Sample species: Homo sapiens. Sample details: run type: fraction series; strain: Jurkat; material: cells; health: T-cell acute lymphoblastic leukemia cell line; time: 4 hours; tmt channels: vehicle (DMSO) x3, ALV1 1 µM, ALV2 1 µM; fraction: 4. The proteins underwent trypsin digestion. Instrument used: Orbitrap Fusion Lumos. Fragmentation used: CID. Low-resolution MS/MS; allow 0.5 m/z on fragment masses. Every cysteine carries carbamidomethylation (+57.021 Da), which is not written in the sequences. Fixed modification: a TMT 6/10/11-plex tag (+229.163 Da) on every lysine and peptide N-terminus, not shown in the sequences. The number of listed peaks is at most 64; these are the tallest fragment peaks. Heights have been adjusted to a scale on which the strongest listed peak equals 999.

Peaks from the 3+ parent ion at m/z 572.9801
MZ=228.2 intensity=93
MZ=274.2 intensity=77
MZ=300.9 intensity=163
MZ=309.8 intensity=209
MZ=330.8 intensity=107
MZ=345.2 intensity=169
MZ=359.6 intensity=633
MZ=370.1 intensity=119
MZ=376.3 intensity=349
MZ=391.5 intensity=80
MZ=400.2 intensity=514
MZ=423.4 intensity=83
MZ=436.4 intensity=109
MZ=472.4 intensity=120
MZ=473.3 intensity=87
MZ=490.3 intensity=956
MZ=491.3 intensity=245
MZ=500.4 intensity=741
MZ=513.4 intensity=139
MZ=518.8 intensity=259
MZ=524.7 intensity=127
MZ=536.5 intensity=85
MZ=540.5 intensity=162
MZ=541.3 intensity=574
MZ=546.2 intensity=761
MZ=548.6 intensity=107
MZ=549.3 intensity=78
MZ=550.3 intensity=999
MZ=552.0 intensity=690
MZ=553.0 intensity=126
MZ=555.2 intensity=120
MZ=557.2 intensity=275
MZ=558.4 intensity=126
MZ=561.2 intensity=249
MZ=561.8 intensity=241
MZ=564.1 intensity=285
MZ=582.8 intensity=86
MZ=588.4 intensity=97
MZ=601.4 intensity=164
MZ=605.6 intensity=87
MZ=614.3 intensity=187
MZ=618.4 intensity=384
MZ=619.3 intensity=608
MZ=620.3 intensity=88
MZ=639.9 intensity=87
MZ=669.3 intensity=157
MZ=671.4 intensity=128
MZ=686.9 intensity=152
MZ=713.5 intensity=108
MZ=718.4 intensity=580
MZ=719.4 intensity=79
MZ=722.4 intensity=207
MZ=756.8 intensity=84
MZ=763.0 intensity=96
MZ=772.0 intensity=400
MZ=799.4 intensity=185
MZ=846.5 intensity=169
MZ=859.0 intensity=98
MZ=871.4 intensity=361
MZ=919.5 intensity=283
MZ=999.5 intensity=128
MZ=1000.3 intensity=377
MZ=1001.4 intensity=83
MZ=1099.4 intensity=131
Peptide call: GGGAFVQN(deam)SQPVAVR
Estimated confidence: 95%
Not ruled out: nothing close
Modified residues: deamidation on N8
Precursor error: +1.6 ppm
Matched intensity: 33%
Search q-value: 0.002
From protein: Kinesin-1 heavy chain (KIF5B, P33176)
Protein positions: 942-956
Precursor neutral mass: 1715.918 Da
Assignments: 274.2 is y2, 345.2 is y3, 541.3 is y5, 669.3 is y6, 871.4 is y8, 436.4 is y8^2+, 999.5 is y9, 500.4 is y9^2+, 619.3 is b5, 718.4 is b6, 846.5 is b7, 524.7 is b9^2+, 686.9 is b12^2+, 722.4 is b13^2+, 772.0 is b14^2+, 601.4 is b5-H2O, 713.5 is b13-H2O^2+, 763.0 is b14-H2O^2+, 472.4 is b4 or b8-H2O^2+, 620.3 is b5 13C, 719.4 is b6 13C